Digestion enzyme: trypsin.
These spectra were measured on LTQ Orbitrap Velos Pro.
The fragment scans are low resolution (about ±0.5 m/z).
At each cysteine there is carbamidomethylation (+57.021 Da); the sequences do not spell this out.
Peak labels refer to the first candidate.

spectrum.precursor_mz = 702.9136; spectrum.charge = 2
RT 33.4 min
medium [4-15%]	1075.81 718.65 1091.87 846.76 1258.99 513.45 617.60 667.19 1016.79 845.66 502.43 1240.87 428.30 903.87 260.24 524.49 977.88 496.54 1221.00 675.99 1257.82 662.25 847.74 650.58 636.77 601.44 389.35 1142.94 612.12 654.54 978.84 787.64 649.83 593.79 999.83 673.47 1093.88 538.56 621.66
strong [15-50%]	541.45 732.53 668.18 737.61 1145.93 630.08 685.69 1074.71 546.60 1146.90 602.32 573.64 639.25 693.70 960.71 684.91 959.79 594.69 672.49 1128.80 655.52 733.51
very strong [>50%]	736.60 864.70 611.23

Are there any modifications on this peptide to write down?
None to report.

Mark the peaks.
y2 at 260.24, y3 at 389.35, b4 at 428.30, y4 at 502.43, a5 at 513.45, b5-NH3 at 524.49, b5 at 541.45, y9++ at 546.60, b10++ at 573.64, y10++ at 611.23, b11++ at 630.08, y6 at 736.60, y6 iso1 at 737.61, y7 at 864.70, y8-H2O at 959.79, y8-NH3 at 960.71, y8 at 977.88, b9-NH3 at 999.83, b9 at 1016.79, y9 at 1091.87, b10-NH3 at 1128.80, b10 at 1145.93, b10 iso1 at 1146.90, b11-H2O at 1240.87, b11 at 1258.99

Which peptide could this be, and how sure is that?
AIENIKPHLELK
Chance of being right: 0.99
Also possible: none found

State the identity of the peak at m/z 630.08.
m/z: 630.08 | Ion: b11++ | Description: the first 11 residues (AIENIKPHLEL), charge 2+